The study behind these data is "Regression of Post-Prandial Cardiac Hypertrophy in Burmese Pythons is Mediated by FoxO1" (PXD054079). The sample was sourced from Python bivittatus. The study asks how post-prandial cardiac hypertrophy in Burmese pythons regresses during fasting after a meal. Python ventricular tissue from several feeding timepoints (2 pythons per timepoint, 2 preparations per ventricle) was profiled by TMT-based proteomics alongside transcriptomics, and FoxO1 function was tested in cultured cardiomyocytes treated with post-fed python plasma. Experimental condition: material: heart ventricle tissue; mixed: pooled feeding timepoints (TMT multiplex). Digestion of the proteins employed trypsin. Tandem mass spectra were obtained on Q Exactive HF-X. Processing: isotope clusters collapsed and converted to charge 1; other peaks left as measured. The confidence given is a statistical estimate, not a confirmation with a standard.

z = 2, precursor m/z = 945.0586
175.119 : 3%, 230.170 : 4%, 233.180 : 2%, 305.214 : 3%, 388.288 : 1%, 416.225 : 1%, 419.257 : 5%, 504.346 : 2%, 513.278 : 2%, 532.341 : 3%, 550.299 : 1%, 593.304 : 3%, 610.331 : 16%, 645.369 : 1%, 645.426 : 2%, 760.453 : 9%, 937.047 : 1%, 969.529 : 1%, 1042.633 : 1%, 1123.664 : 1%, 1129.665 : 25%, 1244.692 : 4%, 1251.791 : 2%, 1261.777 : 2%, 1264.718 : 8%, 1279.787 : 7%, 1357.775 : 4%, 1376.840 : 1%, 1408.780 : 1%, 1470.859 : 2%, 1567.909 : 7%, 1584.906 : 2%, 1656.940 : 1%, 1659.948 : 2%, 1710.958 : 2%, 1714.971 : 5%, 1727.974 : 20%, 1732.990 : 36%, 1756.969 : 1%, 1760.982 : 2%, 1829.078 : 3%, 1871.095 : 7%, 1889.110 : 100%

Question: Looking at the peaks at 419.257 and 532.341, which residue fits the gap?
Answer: The separation is 113.084, consistent with leucine or isoleucine (L/I) at residue mass 113.084.

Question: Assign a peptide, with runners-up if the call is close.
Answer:
1) [+304.2071]-NILDSK[+304.2071]PPPGSR	99%

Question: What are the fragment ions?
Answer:
mz,ion
175.119,y1
416.225,y4
513.278,y5
610.331,y6
1042.633,y7
1129.665,y8
1244.692,y9
1357.775,y10
1470.859,y11
419.257,b1
532.341,b2
645.426,b3
760.453,b4
1279.787,b6
1376.840,b7
593.304,y6-NH3
1261.777,b6-H2O
504.346,a2
1251.791,a6
1889.110,precursor
305.214,intact tag

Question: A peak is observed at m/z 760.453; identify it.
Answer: The ion b4 gives the peak at m/z 760.453; it corresponds to the first 4 residues (NILD), charge 1+.